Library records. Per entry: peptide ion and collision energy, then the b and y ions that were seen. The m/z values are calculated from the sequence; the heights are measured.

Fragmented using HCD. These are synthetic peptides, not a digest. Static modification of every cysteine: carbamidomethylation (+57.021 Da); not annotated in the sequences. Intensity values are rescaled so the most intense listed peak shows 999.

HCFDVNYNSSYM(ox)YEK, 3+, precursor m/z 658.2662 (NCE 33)
- 147.113, 240 <y1>
- 276.155, 100 <y2>
- 280.600, 60 <b4 2+>
- 298.097, 410 <b2>
- 439.219, 260 <y3>
- 445.165, 90 <b3>
- 468.687, 60 <b7 2+>
- 525.709, 30 <b8 2+>
- 560.192, 819 <b4>
- 586.254, 200 <y4>
- 659.261, 539 <b5>
- 749.317, 290 <y5>
- 773.304, 999 <b6>
- 836.349, 270 <y6>
- 838.351, 30 <y13 2+>
- 918.366, 30 <y14 2+>
- 923.382, 300 <y7>
- 936.367, 180 <b7>
- 1037.424, 210 <y8>
- 1050.410, 30 <b8>
- 1200.488, 50 <y9>

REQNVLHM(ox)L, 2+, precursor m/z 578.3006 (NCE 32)
- 132.102, 20 <y1>
- 264.630, 10 <b4 2+>
- 279.137, 180 <y2>
- 314.164, 70 <b5 2+>
- 370.706, 30 <b6 2+>
- 416.196, 170 <y3>
- 439.236, 659 <b7 2+>
- 512.753, 260 <b8 2+>
- 528.253, 80 <b4>
- 529.280, 30 <y4>
- 627.321, 240 <b5>
- 740.405, 999 <b6>
- 877.464, 300 <b7>

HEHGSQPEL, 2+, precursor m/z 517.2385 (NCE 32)
- 132.102, 70 <y1>
- 231.098, 10 <b4 2+>
- 261.145, 50 <y2>
- 267.109, 80 <b2>
- 274.614, 30 <b5 2+>
- 338.644, 480 <b6 2+>
- 358.197, 539 <y3>
- 387.170, 200 <b7 2+>
- 404.168, 60 <b3>
- 451.691, 170 <b8 2+>
- 461.189, 50 <b4>
- 548.221, 140 <b5>
- 676.280, 999 <b6>
- 902.375, 80 <b8>

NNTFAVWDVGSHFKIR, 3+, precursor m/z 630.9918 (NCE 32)
- 175.119, 140 <y1>
- 229.093, 330 <b2>
- 288.203, 80 <y2>
- 330.141, 140 <b3>
- 350.716, 30 <y5 2+>
- 394.232, 20 <y6 2+>
- 416.298, 40 <y3>
- 422.743, 130 <y7 2+>
- 472.277, 420 <y8 2+>
- 529.791, 190 <y9 2+>
- 563.366, 140 <y4>
- 622.830, 999 <y10 2+>
- 672.365, 589 <y11 2+>
- 700.425, 100 <y5>
- 707.883, 689 <y12 2+>
- 781.417, 480 <y13 2+>
- 787.457, 130 <y6>
- 831.941, 330 <y14 2+>
- 844.479, 549 <y7>
- 943.547, 270 <y8>
- 1058.574, 410 <y9>
- 1244.653, 360 <y10>
- 1343.722, 50 <y11>
- 1414.759, 30 <y12>

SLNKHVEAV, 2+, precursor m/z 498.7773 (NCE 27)
- 118.086, 140 <y1>
- 189.123, 310 <y2>
- 201.123, 250 <b2>
- 290.664, 20 <b5 2+>
- 315.166, 20 <b3>
- 318.166, 70 <y3>
- 340.198, 80 <b6 2+>
- 398.719, 180 <y7 2+>
- 404.719, 729 <b7 2+>
- 417.234, 40 <y4>
- 440.238, 999 <b8 2+>
- 443.261, 30 <b4>
- 455.261, 90 <y8 2+>
- 554.293, 90 <y5>
- 580.320, 110 <b5>
- 679.389, 340 <b6>
- 682.388, 70 <y6>
- 796.431, 410 <y7>
- 808.431, 270 <b7>
- 879.468, 80 <b8>

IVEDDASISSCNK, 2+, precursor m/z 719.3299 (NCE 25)
- 147.113, 30 <y1>
- 213.160, 889 <b2>
- 261.156, 50 <y2>
- 342.202, 150 <b3>
- 421.186, 90 <y3>
- 457.229, 90 <b4>
- 508.218, 220 <y4>
- 572.256, 110 <b5>
- 595.250, 689 <y5>
- 613.254, 160 <y11 2+>
- 643.293, 90 <b6>
- 662.788, 110 <y12 2+>
- 708.334, 240 <y6>
- 730.325, 70 <b7>
- 795.367, 430 <y7>
- 843.409, 40 <b8>
- 866.404, 200 <y8>
- 930.441, 10 <b9>
- 981.431, 180 <y9>
- 1096.458, 350 <y10>
- 1225.500, 999 <y11>
- 1324.568, 90 <y12>

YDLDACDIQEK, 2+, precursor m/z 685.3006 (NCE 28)
- 147.113, 70 <y1>
- 276.155, 100 <y2>
- 279.098, 899 <b2>
- 392.182, 110 <b3>
- 404.214, 190 <y3>
- 432.200, 60 <y7 2+>
- 507.209, 170 <b4>
- 517.298, 180 <y4>
- 546.255, 140 <y9 2+>
- 578.246, 50 <b5>
- 632.325, 210 <y5>
- 738.276, 20 <b6>
- 792.356, 549 <y6>
- 853.303, 40 <b7>
- 863.393, 759 <y7>
- 966.387, 20 <b8>
- 978.420, 999 <y8>
- 1091.504, 619 <y9>
- 1206.531, 310 <y10>
- 1223.489, 10 <b10>

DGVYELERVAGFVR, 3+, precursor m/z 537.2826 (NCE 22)
- 173.056, 30 <b2>
- 272.124, 170 <b3>
- 402.746, 20 <y7 2+>
- 435.187, 20 <b4>
- 467.267, 50 <y8 2+>
- 478.277, 70 <y4>
- 481.733, 40 <b8 2+>
- 523.809, 100 <y9 2+>
- 531.267, 40 <b9 2+>
- 549.314, 40 <y5>
- 564.230, 10 <b5>
- 566.785, 20 <b10 2+>
- 588.330, 190 <y10 2+>
- 648.383, 10 <y6>
- 669.862, 999 <y11 2+>
- 719.396, 50 <y12 2+>